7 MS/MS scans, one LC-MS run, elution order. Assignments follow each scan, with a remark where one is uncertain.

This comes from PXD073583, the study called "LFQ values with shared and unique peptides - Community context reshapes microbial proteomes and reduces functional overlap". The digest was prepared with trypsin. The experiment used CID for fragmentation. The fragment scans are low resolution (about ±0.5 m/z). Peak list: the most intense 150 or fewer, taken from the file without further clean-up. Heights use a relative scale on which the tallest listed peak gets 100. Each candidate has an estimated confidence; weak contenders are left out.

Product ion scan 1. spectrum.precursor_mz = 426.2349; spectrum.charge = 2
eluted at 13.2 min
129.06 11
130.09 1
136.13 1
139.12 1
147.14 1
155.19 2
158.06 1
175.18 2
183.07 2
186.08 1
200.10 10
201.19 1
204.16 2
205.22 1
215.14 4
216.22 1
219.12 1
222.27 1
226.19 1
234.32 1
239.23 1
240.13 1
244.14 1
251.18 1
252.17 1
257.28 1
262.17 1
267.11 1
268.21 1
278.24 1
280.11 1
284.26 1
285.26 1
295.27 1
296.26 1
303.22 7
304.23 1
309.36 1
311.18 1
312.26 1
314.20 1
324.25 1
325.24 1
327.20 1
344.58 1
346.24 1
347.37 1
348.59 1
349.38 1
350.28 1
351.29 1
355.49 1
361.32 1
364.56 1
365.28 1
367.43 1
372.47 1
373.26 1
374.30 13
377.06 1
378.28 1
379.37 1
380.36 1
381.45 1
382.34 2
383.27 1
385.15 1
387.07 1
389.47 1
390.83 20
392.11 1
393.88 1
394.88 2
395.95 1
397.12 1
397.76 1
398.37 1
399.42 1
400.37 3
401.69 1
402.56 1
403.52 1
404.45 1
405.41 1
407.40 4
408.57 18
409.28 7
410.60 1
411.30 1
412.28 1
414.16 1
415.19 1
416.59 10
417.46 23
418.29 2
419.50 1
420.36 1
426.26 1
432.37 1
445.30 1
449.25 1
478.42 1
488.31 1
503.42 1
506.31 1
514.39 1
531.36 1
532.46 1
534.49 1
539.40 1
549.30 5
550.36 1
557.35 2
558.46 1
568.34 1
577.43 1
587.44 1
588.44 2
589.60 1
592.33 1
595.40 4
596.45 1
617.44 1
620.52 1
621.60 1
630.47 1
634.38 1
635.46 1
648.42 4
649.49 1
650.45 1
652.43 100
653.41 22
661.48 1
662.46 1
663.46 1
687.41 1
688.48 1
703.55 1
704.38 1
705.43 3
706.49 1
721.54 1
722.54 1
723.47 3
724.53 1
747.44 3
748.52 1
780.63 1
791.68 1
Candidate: AKGYEVGK (0.95)
Annotation: y2 at 204.16, y3 at 303.22, y5 at 595.40, y6 at 652.43, y7^2 at 390.83, b2 at 200.10, b5 at 549.30, b6 at 648.42, b7 at 705.43, y1-H2O at 129.06, precursor-H2O^2 at 417.46, b5+i at 550.36, y5+i at 596.45, b6+i at 649.49, y6+i at 653.41, b7+i at 706.49

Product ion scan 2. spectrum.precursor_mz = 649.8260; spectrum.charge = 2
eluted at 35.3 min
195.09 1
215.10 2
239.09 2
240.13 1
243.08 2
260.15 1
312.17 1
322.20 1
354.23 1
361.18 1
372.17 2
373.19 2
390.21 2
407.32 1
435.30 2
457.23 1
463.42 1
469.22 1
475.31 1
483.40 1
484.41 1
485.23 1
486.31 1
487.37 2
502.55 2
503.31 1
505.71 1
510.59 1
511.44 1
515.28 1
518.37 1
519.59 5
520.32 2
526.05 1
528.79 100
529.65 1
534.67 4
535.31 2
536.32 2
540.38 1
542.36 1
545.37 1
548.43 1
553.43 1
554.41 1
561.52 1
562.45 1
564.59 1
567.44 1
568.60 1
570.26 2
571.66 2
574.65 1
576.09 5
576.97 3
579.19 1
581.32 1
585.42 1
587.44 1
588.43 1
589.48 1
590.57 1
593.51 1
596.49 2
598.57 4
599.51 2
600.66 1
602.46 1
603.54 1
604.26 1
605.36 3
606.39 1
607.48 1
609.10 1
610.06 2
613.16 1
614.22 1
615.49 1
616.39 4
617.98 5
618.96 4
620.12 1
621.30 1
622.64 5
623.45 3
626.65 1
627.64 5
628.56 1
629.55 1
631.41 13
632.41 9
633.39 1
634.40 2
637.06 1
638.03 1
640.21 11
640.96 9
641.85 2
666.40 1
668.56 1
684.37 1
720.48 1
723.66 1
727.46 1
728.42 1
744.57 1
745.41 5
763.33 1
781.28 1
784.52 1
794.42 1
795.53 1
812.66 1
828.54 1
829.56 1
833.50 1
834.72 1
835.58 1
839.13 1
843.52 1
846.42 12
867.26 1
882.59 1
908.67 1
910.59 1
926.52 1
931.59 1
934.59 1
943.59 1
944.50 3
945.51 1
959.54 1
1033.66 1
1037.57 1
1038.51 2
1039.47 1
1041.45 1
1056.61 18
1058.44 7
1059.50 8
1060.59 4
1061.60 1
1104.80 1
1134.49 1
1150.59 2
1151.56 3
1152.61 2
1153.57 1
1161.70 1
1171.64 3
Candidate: EIPITEENPEK (0.95)
Annotation: y4 at 487.37, y5 at 616.39, y6 at 745.41, y7 at 846.42, y9 at 1056.61, y9^2 at 528.79, y10-H2O at 1151.56

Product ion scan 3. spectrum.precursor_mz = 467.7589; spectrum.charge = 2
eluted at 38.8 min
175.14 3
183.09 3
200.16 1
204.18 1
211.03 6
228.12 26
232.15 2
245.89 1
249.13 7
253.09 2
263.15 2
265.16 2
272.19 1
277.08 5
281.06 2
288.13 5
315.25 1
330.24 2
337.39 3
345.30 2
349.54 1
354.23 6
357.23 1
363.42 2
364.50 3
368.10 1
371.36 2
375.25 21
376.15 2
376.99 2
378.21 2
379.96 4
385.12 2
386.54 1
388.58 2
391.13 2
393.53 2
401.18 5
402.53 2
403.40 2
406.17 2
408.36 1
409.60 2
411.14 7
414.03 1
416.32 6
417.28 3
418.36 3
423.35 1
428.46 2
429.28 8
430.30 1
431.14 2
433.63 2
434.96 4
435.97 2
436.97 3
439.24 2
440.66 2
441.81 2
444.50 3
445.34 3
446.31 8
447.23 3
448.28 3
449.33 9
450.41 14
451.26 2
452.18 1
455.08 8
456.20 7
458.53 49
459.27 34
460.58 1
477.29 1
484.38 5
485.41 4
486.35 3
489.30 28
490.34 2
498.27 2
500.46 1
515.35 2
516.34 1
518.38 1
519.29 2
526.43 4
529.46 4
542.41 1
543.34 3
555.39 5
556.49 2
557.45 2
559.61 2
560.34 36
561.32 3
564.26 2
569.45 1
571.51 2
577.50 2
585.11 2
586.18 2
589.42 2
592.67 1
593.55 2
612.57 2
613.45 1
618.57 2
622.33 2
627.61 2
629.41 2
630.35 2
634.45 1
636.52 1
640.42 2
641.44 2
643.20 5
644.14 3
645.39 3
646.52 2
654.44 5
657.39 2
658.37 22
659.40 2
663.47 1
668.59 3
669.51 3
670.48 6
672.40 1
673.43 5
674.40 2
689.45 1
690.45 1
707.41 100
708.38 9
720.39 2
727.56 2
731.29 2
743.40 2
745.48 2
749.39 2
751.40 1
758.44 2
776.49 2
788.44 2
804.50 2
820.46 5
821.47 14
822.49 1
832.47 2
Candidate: INFNWLK (0.45) or anything else (0.55)
Annotation: y3 at 446.31, y4 at 560.34, y5 at 707.41, y6 at 821.47, b2 at 228.12, b3 at 375.25, b4 at 489.30, y3-NH3 at 429.28, y4-NH3 at 543.34, b5-H2O at 657.39, b5-NH3 at 658.37, precursor-H2O^2 at 458.53, b3+i at 376.15, y3-NH3+i at 430.30, y3+i at 447.23, b4+i at 490.34, y4+i at 561.32, b5-NH3+i at 659.40, y5+i at 708.38, y6+i at 822.49

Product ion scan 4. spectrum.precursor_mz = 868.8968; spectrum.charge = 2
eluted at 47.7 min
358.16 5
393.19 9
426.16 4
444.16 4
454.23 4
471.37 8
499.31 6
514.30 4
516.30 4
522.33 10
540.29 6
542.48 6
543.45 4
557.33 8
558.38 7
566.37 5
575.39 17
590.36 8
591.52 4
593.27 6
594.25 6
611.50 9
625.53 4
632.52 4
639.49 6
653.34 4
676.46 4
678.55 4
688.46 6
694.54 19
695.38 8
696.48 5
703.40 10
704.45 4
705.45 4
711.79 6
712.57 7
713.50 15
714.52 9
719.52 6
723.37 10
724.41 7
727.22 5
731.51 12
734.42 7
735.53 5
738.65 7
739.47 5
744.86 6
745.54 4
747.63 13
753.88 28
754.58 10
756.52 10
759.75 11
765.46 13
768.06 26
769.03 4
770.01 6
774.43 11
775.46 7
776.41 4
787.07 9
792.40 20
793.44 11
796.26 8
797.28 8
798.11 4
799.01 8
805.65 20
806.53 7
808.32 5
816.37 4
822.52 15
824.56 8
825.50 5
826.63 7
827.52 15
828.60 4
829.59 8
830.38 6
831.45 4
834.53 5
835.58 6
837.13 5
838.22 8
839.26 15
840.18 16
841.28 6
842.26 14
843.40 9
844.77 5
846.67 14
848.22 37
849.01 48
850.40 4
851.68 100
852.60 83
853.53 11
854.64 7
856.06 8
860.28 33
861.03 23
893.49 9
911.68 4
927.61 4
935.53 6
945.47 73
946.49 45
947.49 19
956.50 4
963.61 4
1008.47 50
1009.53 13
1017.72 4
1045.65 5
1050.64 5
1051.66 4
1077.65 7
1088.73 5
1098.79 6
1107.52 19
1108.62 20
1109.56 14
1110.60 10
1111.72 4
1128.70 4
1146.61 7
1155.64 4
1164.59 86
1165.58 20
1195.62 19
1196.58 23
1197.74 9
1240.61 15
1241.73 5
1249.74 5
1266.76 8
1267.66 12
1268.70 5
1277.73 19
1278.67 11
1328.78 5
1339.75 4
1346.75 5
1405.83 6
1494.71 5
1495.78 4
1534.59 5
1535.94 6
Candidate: IEDLASYPEEDVDNK (0.90)
Annotation: y5 at 590.36, y6 at 719.52, y7 at 848.22, y8 at 945.47, y9 at 1108.62, y10 at 1195.62, y13 at 1494.71, b4 at 471.37, b7 at 792.40, b6-H2O at 611.50, b7-H2O at 774.43, a5 at 514.30, precursor-H2O^2 at 860.28, y5+i at 591.52, b7-H2O+i at 775.46, b7+i at 793.44, y8+i at 946.49, y9+i at 1109.56, y13+i at 1495.78

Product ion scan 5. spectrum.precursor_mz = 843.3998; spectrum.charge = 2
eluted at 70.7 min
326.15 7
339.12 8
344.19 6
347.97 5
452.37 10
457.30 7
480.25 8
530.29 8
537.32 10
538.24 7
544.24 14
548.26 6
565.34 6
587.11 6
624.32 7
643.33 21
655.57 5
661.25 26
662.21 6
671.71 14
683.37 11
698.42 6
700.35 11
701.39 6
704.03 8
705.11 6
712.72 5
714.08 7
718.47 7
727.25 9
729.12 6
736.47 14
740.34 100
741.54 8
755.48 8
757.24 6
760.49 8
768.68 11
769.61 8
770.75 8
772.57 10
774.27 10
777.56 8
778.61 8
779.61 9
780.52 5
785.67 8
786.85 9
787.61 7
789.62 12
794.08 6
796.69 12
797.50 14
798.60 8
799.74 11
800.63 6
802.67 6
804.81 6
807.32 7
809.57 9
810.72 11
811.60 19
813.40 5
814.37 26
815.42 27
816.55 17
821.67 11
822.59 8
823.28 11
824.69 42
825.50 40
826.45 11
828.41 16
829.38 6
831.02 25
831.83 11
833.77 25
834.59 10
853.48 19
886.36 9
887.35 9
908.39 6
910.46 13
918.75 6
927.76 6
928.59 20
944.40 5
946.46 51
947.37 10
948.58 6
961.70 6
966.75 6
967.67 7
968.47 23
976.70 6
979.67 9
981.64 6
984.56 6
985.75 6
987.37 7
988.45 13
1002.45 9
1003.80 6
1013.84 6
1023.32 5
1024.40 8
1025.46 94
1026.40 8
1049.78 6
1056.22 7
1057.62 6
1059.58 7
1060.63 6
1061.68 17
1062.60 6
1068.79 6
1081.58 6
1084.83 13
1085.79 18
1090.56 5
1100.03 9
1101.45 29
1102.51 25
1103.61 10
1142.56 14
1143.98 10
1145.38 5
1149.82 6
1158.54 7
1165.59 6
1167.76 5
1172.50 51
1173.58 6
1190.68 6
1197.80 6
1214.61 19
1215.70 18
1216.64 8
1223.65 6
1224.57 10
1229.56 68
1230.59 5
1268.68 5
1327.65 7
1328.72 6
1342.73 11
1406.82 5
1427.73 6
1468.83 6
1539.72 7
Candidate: unidentified

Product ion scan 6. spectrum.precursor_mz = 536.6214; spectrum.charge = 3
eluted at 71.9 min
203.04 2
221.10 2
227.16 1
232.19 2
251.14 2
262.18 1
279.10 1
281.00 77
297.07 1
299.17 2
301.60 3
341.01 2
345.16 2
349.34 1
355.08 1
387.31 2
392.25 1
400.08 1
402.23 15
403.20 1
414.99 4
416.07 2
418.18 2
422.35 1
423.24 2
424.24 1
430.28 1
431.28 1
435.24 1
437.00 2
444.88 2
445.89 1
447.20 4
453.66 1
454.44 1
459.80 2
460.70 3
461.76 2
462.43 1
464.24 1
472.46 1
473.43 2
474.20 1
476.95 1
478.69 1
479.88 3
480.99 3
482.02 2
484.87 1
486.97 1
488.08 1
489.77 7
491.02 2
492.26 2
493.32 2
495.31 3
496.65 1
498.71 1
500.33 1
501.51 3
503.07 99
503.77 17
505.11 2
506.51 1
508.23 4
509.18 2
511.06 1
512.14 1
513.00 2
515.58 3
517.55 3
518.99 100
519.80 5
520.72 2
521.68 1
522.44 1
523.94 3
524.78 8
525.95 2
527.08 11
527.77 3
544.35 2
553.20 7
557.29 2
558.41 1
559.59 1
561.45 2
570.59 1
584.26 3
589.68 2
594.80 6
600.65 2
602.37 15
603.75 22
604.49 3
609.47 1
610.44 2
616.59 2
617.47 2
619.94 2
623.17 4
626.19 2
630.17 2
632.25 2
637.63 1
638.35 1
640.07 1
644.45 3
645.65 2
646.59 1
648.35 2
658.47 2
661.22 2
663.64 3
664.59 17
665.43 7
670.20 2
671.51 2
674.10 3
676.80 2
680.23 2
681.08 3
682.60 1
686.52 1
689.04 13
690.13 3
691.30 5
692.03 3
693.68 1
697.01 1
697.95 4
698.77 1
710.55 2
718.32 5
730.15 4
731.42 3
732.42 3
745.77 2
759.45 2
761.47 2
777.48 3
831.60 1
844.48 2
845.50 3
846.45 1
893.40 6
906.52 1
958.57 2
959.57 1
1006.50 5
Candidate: NHGQLLDDIVTGLGR (0.95)
Annotation: y3 at 345.16, y4 at 402.23, y6 at 602.37, b8 at 893.40, b8^2 at 447.20, b9 at 1006.50, b9^2 at 503.77, b11^2 at 603.75, b13^2 at 689.04, a3 at 281.00, y4+i at 403.20

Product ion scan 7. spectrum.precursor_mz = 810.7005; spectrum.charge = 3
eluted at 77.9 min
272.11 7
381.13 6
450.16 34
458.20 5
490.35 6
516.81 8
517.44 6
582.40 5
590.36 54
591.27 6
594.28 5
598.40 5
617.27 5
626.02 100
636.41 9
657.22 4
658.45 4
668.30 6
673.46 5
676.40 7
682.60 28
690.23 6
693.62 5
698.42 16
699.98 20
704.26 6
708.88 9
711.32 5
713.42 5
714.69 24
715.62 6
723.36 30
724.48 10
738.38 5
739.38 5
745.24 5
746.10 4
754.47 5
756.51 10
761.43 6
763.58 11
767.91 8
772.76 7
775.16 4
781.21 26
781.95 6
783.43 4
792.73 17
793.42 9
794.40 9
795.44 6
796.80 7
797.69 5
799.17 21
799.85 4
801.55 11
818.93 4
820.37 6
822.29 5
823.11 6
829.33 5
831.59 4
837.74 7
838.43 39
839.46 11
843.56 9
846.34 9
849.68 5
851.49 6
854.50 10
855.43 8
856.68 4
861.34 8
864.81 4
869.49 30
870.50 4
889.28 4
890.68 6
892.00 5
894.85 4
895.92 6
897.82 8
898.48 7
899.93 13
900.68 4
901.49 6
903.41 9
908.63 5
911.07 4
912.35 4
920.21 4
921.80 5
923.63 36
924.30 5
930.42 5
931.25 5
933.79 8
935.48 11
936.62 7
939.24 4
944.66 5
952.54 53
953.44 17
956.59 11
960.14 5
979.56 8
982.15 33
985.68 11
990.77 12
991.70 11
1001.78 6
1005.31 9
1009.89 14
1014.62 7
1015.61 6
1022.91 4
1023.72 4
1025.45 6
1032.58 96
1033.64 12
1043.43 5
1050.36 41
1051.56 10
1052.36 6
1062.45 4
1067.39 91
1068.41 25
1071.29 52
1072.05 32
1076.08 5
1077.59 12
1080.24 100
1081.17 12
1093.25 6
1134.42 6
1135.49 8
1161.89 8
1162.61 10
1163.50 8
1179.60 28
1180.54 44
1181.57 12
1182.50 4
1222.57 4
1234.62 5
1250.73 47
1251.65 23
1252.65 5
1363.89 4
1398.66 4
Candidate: not identified